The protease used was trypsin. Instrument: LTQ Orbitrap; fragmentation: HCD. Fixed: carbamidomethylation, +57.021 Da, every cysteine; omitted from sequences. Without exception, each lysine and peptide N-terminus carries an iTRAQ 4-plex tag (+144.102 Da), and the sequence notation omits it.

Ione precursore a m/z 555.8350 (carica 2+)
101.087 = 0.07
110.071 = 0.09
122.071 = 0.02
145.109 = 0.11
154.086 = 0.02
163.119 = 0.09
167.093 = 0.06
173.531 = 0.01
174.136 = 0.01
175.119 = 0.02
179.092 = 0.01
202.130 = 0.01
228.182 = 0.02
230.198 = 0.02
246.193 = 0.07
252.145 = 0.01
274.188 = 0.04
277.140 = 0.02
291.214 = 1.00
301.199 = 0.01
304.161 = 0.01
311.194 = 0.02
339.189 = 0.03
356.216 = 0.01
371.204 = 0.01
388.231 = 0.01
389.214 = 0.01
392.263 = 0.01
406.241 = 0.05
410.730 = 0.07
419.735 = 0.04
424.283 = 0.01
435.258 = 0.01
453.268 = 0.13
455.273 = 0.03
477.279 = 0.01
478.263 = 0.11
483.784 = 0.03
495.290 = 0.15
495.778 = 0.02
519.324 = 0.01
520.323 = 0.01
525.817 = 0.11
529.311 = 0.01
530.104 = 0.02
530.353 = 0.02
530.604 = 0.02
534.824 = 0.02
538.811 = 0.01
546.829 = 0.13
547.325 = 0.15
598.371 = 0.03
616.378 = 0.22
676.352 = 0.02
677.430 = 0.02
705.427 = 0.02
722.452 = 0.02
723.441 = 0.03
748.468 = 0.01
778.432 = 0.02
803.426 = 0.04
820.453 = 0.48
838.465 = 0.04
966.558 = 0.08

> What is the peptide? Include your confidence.
GHRPLDK
Confidence: firm, 99%
Other candidates: none

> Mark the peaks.
immonium H: 110.071
intact tag: 145.109
a1: 174.136
b1: 202.130
y1-NH3: 274.188
y1: 291.214
a2: 311.194
b2: 339.189
y2-H2O: 388.231
y2-NH3: 389.214
y2: 406.241
b6²⁺: 410.730
y6²⁺: 455.273
b3-H2O: 477.279
b3-NH3: 478.263
b3: 495.290
y3: 519.324
p-H2O²⁺: 546.829
p-NH3²⁺: 547.325
y4-H2O: 598.371
y4: 616.378
a5: 677.430
b5: 705.427
b6-NH3: 803.426
b6: 820.453

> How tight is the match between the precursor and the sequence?
The error is +0.5 ppm relative to the theoretical m/z of 555.8347.

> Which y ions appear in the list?
y1, y2, y3, y4 and y6.

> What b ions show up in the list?
b1, b2, b3, b5 and b6.